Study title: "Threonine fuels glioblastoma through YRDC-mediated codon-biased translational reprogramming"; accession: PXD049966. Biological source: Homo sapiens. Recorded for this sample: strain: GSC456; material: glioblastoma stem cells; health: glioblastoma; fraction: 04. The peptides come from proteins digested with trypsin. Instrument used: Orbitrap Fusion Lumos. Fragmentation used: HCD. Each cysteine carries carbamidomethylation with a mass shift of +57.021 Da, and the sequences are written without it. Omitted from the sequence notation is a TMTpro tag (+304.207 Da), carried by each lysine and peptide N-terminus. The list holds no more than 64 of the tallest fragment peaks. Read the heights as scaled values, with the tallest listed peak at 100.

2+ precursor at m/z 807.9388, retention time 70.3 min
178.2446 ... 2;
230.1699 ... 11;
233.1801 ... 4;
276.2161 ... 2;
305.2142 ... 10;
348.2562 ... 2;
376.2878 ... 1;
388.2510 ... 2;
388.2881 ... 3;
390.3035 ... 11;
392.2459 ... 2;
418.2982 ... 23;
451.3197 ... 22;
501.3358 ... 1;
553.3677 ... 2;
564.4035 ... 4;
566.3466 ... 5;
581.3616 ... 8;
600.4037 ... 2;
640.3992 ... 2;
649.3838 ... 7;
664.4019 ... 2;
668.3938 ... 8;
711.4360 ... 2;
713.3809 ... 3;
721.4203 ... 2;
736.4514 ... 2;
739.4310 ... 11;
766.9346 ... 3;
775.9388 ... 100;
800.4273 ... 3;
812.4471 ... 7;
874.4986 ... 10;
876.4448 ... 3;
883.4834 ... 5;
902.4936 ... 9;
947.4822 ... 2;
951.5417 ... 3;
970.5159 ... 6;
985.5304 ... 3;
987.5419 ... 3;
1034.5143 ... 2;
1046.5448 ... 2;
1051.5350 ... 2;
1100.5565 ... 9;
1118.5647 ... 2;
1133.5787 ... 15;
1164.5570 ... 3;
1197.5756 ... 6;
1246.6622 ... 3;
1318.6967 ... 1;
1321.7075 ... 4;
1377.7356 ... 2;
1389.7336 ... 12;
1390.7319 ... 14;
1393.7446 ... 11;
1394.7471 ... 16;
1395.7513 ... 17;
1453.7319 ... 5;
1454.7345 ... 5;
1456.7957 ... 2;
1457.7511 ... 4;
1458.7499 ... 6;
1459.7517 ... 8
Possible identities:
1. IYSAYM[+15.9949]DK (99%)
Modifications: oxidation on M6 | Calculated mass: 1613.8620 Da | Precursor error: +0.6 ppm | Matched intensity: 63% | Observed mass: 1613.863 Da | Stretches of unproven order: none
Peak labels:
305.2142 whole tag
390.3035 a(1)
418.2982 b(1)
451.3197 y(1)
553.3677 a(2)
566.3466 y(2)
581.3616 b(2)
640.3992 a(3)
649.3838 y(3)-CH4SO
668.3938 b(3)
711.4360 a(4)
713.3809 y(3)
721.4203 b(4)-H2O
739.4310 b(4)
775.9388 precursor-CH4SO²⁺
812.4471 y(4)-CH4SO
874.4986 a(5)
876.4448 y(4)
883.4834 y(5)-CH4SO
902.4936 b(5)
947.4822 y(5)
970.5159 y(6)-CH4SO
985.5304 b(6)-CH4SO
1034.5143 y(6)
1100.5565 b(7)-CH4SO
1133.5787 y(7)-CH4SO
1164.5570 b(7)
1197.5756 y(7)